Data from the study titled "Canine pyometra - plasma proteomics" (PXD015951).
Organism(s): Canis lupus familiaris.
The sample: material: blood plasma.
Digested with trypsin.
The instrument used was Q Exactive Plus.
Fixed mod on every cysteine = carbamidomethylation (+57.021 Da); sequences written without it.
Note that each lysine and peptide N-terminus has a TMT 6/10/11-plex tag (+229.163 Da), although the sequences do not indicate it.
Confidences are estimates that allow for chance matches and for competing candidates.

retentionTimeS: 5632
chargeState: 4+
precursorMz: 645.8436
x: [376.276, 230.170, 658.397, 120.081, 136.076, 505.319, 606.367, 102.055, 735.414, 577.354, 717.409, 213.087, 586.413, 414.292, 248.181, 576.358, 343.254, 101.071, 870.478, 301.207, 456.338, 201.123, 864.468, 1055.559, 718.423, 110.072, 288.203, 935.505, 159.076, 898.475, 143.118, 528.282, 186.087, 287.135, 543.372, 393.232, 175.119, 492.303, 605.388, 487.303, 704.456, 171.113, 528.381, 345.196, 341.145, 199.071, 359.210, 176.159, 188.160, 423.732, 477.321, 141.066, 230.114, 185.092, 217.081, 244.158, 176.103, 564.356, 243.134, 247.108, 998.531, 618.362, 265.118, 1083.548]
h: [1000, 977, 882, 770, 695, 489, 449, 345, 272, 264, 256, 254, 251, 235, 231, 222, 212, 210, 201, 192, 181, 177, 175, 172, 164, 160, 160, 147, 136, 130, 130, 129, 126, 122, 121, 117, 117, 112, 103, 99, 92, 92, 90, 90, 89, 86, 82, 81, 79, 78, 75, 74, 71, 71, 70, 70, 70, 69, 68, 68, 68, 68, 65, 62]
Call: LLSDPDQGIEVTGQYETEK (99%)
Modified residues: only the fixed ones
Formula: C107[13C]8H184N24[15N]2O40
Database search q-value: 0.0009
Protein's organism: Canis lupus
Peak annotations: immonium Q = 101.071 | immonium E = 102.055 | immonium Y = 136.076 | internal TG-H2O = 141.066 | internal GI-CO = 143.118 | internal TG = 159.076 | internal GI = 171.113 | internal DP-CO = 185.092 | internal QG = 186.087 | internal LS = 201.123 | internal DP = 213.087 | whole tag = 230.170 | internal IE = 243.134 | y2-H2O++ = 244.158 | internal TGQ = 287.135 | internal PDQ = 341.145 | b1 = 343.254 | y1 = 376.276 | b2 = 456.338 | y2-H2O = 487.303 | y2 = 505.319 | b3 = 543.372 | y3 = 606.367 | b4 = 658.397 | y4 = 735.414 | b6 = 870.478 | y5 = 898.475 | b7 = 998.531 | b8 = 1055.559 | y7 = 1083.548